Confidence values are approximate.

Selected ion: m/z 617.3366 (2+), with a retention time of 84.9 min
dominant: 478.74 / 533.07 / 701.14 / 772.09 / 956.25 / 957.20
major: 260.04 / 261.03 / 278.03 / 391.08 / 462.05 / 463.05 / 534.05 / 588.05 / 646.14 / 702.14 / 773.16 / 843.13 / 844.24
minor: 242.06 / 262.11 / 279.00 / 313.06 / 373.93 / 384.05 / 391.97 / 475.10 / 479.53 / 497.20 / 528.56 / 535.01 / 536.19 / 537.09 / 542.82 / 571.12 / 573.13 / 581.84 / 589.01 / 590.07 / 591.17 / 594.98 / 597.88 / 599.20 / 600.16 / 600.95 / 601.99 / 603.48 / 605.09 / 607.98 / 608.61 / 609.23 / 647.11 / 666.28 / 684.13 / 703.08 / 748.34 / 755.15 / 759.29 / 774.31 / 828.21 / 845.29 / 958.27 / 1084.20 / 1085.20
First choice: QAQFLLAAIQM (firm)
Mods: none
Elemental formula: C56H92N14O15S
Theoretical neutral mass: 1232.6587 Da
Precursor error: -0.1 ppm
Explained intensity: 71%
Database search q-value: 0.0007
Observed mass: 1232.659 Da
Termini: one end was not made by the enzyme
Peaks accounted for: 278.03 -> y2, 391.08 -> y3, 462.05 -> y4, 533.07 -> y5, 646.14 -> y6, 759.29 -> y7, 475.10 -> b4, 588.05 -> b5, 701.14 -> b6, 772.09 -> b7, 843.13 -> b8, 956.25 -> b9, 1084.20 -> b10, 373.93 -> y3-NH3, 571.12 -> b5-NH3, 684.13 -> b6-NH3, 755.15 -> b7-NH3, 607.98 -> p-H2O 2+, 391.97 -> y3 iso1, 463.05 -> y4 iso1, 534.05 -> y5 iso1, 647.11 -> y6 iso1, 702.14 -> b6 iso1, 773.16 -> b7 iso1, 844.24 -> b8 iso1, 957.20 -> b9 iso1, 1085.20 -> b10 iso1

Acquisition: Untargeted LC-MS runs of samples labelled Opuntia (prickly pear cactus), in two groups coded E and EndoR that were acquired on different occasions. Proteolysis: trypsin. Which fragmentation method? CID. Fragment tolerance: 0.5 m/z.